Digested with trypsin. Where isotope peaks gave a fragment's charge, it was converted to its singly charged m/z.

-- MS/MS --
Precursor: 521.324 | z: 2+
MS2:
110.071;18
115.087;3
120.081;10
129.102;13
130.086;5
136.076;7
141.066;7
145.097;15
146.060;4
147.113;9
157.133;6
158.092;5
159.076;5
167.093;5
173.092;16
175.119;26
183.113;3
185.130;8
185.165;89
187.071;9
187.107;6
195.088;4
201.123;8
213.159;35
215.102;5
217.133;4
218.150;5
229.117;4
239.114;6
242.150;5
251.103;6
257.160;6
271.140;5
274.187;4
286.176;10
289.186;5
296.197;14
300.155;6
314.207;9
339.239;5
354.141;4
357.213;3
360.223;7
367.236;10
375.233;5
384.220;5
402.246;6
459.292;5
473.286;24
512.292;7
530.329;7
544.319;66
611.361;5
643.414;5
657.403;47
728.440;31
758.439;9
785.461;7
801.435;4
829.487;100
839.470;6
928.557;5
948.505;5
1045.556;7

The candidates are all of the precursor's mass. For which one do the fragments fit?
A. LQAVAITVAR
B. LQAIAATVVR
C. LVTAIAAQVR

LVTAIAAQVR, candidate C. Matching b and y ions: 3 for A, 4 for B and 11 for C.

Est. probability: 0.99
Marked peaks:
mz,ion
829.487,y8
185.165,a2
544.319,y5
657.403,y6
213.159,b2
728.440,y7
175.119,y1
473.286,y4
173.092,int. TA
145.097,int. TA-CO
296.197,b3-H2O
286.176,int. TAI
367.236,b4-H2O
314.207,b3
201.123,int. VT
185.130,int. AI
157.133,int. AI-CO
257.160,y2-NH3
402.246,y3
271.140,int. AAQ
384.220,int. IAAQ
928.557,y9
158.092,y1-NH3
274.187,y2
357.213,int. TAIA
183.113,int. VT-H2O